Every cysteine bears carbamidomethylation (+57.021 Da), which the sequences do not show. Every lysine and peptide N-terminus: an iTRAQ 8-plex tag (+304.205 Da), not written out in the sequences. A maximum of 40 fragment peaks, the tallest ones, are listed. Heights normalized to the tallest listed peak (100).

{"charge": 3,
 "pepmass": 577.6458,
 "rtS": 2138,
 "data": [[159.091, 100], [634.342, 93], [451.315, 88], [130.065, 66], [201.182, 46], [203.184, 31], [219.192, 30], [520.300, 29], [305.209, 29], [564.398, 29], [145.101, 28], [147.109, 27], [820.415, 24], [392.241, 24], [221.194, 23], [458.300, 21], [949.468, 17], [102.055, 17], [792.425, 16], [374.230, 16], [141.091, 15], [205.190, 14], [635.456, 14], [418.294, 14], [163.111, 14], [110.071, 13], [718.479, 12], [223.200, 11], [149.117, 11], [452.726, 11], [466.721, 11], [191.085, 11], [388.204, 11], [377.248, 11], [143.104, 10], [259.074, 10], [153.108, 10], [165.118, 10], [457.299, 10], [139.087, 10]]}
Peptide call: SQNWEM(+15.99)AIK (high, 99%)
Calculated mass: 1729.9283 Da
Mass error: -7.3 ppm
Cleavages seen: 7 of 8
Source protein: Peptidyl-prolyl cis-trans isomerase D (PPID, A0A452E5T3)
Organism: Capra hircus
Neutral mass: 1729.916 Da
Assignments: 451.315 = y1, 564.398 = y2, 392.241 = b1, 520.300 = b2, 634.342 = b3, 820.415 = b4, 949.468 = b5, 792.425 = a4, 102.055 = immonium E, 159.091 = immonium W, 305.209 = tag ion

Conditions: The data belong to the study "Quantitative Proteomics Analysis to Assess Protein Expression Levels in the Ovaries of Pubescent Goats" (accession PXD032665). Sample species: Capra hircus. The sample: strain: Anhui white goat; material: ovary; itraq mix: prepubertal and pubertal ovaries. Proteins were cut into peptides with trypsin. Recorded on Q Exactive HF.